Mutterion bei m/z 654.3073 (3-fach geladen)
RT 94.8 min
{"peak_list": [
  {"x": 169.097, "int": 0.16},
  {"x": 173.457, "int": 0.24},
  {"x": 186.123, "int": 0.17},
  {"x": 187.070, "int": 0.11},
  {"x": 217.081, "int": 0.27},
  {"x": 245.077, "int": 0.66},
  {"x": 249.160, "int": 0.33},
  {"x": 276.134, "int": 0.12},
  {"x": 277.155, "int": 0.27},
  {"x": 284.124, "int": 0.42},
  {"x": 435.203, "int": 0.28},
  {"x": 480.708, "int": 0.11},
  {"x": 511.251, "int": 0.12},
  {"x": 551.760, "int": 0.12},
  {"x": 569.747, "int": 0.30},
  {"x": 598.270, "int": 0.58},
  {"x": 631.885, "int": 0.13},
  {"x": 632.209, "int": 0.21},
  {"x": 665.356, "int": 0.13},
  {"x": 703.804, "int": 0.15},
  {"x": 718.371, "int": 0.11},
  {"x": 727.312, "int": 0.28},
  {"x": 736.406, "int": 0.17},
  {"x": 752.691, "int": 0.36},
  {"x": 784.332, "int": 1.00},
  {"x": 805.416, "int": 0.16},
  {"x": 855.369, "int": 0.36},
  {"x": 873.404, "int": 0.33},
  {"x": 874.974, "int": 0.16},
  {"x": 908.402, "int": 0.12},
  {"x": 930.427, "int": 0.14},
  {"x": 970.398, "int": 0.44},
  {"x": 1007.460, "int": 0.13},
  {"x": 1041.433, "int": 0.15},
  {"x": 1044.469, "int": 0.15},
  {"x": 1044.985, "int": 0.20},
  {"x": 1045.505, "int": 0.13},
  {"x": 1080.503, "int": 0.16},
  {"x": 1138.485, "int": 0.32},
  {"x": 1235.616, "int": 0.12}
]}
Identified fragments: 169.097: internal-PA, 187.070: internal-AD, 249.160: a2, 276.134: internal-FQ, 277.155: b2, 284.124: internal-PAD, 435.203: y3, 569.747: y10^2+, 598.270: y4, 703.804: y13-18^2+, 727.312: y5, 736.406: b6, 784.332: y6, 855.369: y7, 970.398: y8, 1041.433: y9, 1138.485: y10
Possible peptides: {"LYIFQASPADAGEYVC(cm)R": "99%"}
Molecular formula: C88H129N21O28S
Precursor error: -1.8 ppm
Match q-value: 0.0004
Order not fixed by the main ion series: L1-Y2, I3-A6, V15-R17

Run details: The biological material was derived from Sus scrofa. Sample details: material: small intestinal submucosa; treatment: decellularized (commercial). Protease used: trypsin. Instrument = Orbitrap Fusion.